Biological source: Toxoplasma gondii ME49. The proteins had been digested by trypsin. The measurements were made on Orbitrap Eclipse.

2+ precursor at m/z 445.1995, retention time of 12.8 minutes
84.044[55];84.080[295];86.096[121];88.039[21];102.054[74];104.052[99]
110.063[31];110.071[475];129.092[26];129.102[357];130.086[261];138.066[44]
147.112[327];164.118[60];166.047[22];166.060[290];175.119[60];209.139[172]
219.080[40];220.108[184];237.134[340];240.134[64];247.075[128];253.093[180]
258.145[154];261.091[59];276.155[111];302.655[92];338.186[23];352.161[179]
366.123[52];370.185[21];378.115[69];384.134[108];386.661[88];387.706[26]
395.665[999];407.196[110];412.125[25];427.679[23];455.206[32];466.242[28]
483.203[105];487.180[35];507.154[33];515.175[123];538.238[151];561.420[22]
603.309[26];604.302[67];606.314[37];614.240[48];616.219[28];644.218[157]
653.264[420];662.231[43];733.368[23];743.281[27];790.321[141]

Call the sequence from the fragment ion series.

With a charge of 2+, the precursor at m/z 445.1995 amounts to 888.384 Da as a neutral molecule.

y ions in order from the C-terminus, measured from water plus a proton (19.018):
y1 147.112: +128.094 = K
y2 276.155: +129.043 = E
y3 407.196: +131.041 = M
y4 538.238: +131.042 = M
y5 653.264: +115.026 = D
y6 790.321: +137.057 = H
Going from the last y ion to the whole peptide (MH+): 99.07 = V

From a start of one proton (1.007), the b ions read from the N-terminal end:
b2 237.134: +236.127 = possibly H + V
b3 352.161: +115.027 = D
b4 483.203: +131.042 = M
b5 614.240: +131.037 = M
b6 743.281: +129.041 = E
What remains between the final b ion and the whole peptide (MH+, less water)? 128.10 = K

The matching peptide is VHDMMEK; 888.383 Da is its calculated mass.

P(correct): 99%
Interpreted peaks:
84.04 imm(E-H2O)
84.08 imm(K-NH3)
88.04 imm(D)
102.05 imm(E)
104.05 imm(M)
110.07 imm(H)
129.10 y1-H2O
130.09 y1-NH3
147.11 y1
209.14 a2
219.08 internal DM-CO
237.13 b2
247.08 internal DM
253.09 internal HD
258.15 y2-H2O
261.09 internal ME
276.16 y2
352.16 b3
378.12 internal DMM
384.13 internal HDM
386.66 y6-H2O^2
395.67 y6^2
407.20 y3
455.21 a4
483.20 b4
507.15 internal DMME
515.18 internal HDMM
538.24 y4
614.24 b5
653.26 y5
743.28 b6
790.32 y6